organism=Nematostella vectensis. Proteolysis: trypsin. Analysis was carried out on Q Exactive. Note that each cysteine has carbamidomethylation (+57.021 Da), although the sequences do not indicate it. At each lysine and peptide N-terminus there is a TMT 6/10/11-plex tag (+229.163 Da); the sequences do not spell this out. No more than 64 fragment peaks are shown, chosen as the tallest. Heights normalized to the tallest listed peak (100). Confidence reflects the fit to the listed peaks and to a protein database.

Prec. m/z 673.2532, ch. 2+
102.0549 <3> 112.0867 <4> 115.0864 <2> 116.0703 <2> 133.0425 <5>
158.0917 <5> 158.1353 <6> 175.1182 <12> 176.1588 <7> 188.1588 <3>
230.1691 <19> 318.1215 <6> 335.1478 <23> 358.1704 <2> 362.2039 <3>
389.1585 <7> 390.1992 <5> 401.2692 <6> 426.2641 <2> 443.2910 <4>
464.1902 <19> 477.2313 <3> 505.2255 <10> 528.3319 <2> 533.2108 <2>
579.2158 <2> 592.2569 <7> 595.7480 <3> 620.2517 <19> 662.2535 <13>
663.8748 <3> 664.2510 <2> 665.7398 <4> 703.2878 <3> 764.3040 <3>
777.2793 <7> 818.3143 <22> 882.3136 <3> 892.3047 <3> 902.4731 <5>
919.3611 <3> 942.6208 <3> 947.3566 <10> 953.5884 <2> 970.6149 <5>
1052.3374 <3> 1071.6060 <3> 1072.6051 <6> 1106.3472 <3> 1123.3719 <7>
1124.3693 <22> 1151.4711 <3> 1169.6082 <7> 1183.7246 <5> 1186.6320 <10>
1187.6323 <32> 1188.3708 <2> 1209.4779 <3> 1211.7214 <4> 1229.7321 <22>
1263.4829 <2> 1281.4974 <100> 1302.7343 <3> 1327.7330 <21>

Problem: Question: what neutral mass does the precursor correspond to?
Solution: From (m/z − 1.00728) × 2 we get 1344.492 Da.

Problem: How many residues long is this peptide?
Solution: A total of 8 residues.

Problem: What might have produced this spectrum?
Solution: {"CDDM[Oxidation]DECR": "99%"}

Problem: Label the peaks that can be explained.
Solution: y2 (335.1478) | b5-64 (818.3143) | cleaved tag (230.1691) | y3 (464.1902) | b3 (620.2517) | y5-64 (662.2535) | y1 (175.1182) | b6-64 (947.3566) | b2 (505.2255) | y6-64 (777.2793) | a3 (592.2569) | y2-17 (318.1215) | imm(C(cam)) (133.0425) | y1-17 (158.0917) | b1 (390.1992) | imm(R-17) (112.0867) | b4-64 (703.2878) | a1 (362.2039) | b5 (882.3136) | a2 (477.2313) | y7-64 (892.3047) | imm(E) (102.0549) | y4 (579.2158) | prec-18^2 (664.2510)

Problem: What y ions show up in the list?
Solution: y1, y2, y3 and y4.

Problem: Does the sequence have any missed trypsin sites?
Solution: The peptide contains none.

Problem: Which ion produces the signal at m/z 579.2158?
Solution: The peak at m/z 579.2158 comes from y4, that is, the last 4 residues (DECR), charge 1+.

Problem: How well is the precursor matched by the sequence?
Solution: The mass error is -2.1 ppm, as the calculated m/z is 673.2546.